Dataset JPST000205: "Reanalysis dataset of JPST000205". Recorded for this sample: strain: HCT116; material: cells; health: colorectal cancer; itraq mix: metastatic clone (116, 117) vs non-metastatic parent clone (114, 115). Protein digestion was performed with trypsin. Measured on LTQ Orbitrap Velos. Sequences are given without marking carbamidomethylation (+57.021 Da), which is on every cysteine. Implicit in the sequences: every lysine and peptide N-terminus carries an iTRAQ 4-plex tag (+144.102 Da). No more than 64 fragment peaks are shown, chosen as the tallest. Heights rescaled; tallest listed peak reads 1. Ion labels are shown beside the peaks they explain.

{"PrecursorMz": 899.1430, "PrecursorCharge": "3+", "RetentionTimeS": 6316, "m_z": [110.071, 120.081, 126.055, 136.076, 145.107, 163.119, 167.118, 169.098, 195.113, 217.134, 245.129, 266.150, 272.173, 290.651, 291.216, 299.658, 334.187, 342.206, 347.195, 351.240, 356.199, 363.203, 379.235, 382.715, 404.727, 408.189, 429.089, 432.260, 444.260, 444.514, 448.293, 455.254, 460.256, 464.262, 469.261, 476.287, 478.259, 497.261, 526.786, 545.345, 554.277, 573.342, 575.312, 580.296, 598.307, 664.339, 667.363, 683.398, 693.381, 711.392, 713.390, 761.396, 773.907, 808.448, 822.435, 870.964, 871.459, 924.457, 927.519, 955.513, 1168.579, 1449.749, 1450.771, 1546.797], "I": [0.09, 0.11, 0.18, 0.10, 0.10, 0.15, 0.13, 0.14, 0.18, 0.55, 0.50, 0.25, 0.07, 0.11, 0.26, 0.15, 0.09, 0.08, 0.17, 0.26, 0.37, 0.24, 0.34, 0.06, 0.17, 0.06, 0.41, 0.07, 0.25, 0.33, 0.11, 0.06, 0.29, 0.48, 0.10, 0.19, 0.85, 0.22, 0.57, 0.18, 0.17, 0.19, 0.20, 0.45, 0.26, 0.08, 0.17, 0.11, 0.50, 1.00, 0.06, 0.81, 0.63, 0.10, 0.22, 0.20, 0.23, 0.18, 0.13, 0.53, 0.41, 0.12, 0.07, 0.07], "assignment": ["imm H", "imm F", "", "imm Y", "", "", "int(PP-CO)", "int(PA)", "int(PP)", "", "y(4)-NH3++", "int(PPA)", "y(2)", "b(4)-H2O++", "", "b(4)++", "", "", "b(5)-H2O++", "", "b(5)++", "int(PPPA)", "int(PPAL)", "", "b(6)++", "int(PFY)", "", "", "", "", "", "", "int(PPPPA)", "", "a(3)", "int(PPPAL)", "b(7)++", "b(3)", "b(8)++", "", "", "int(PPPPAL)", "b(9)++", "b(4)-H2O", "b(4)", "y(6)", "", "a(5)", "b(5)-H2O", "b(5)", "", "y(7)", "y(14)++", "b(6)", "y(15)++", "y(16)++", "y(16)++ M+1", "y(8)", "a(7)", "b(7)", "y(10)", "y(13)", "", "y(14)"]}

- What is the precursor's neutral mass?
  2694.407 Da, i.e. (m/z − 1.00728) × 3.

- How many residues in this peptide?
  Its length is 23 residues.

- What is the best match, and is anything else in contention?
  QSHTLPFPPPPALPFYPASAYPR, probability 99%

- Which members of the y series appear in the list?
  y2, y6, y7, y8, y10, y13, y14, y15 and y16.

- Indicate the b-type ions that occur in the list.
  b3, b4, b5, b6, b7, b8 and b9.

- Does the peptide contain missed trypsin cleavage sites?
  No missed sites.